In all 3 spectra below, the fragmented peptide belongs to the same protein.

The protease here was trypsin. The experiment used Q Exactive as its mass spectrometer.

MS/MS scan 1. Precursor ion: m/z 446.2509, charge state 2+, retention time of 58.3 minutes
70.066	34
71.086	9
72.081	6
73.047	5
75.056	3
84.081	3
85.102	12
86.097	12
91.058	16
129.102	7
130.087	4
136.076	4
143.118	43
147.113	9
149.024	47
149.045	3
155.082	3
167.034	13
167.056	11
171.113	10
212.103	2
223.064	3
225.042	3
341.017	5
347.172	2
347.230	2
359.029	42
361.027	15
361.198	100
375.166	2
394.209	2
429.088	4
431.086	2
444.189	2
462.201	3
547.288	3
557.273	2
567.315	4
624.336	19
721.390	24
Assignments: 147.11 = y1 +K; 347.23 = y3 +SL; 567.32 = y5 +GY; 624.34 = y6 +G; 721.39 = y7 +P; 361.20 = y7²⁺; 171.11 = b2 +GI; 129.10 = y1-H2O; 130.09 = y1-NH3; 143.12 = a2; 155.08 = PG internal; 212.10 = PGG internal; 375.17 = PGGY internal; 462.20 = PGGYS internal; 70.07 = imm P; 84.08 = imm K-NH3; 86.10 = imm L/I; 136.08 = imm Y
Possible sequences:
1) GIPGGYSLK - 99%

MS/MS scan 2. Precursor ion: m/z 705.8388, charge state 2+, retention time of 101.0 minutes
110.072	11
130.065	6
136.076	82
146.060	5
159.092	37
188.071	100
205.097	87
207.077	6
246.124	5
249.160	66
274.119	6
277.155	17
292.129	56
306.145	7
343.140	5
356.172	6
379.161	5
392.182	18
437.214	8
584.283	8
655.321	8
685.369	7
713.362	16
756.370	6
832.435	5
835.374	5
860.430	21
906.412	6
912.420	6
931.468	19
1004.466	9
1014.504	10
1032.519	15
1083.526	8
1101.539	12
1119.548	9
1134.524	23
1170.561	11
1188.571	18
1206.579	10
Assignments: 205.10 = y1 +W; 292.13 = y2 +S; 379.16 = y3 +S; 835.37 = y7; 906.41 = y8 +A; 1134.52 = y10 +DL; 277.16 = b2 +YL; 392.18 = b3 +D; 713.36 = b6 +LAH; 860.43 = b7 +F; 931.47 = b8 +A; 1032.52 = b9 +T; 1119.55 = b10 +S; 1206.58 = b11 +S; 274.12 = y2-H2O; 1014.50 = b9-H2O; 1101.54 = b10-H2O; 1188.57 = b11-H2O; 249.16 = a2; 685.37 = a6; 832.44 = a7; 356.17 = AHF internal; 437.21 = DLAH internal; 110.07 = imm H; 136.08 = imm Y; 159.09 = imm W
Possible sequences:
1) YLDLAHFATSSW - 99%

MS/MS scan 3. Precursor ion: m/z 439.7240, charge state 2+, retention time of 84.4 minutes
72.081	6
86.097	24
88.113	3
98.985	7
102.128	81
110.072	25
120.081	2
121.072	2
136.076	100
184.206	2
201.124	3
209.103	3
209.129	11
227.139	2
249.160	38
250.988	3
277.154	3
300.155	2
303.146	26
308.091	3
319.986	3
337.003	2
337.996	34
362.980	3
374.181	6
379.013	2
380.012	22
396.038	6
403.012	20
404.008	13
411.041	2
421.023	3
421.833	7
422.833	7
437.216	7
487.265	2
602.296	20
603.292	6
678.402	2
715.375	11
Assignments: 303.15 = y2 +HF; 374.18 = y3 +A; 487.27 = y4 +L; 602.30 = y5 +D; 715.38 = y6 +L; 277.15 = b2 +YL; 249.16 = a2; 209.10 = AH internal; 300.16 = DLA internal; 437.22 = DLAH internal; 86.10 = imm L/I; 110.07 = imm H; 120.08 = imm F; 136.08 = imm Y
Possible sequences:
1) YLDLAHF - 99%

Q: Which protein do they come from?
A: Secreted cystatin, putative (8053082, B7PKZ0, Ixodes scapularis).

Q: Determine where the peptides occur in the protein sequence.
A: GIPGGYSLK (21-29), YLDLAHF (38-44), YLDLAHFATSSW (38-49).

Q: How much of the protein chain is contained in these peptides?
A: Coverage by residue: 21 of 133 (16%).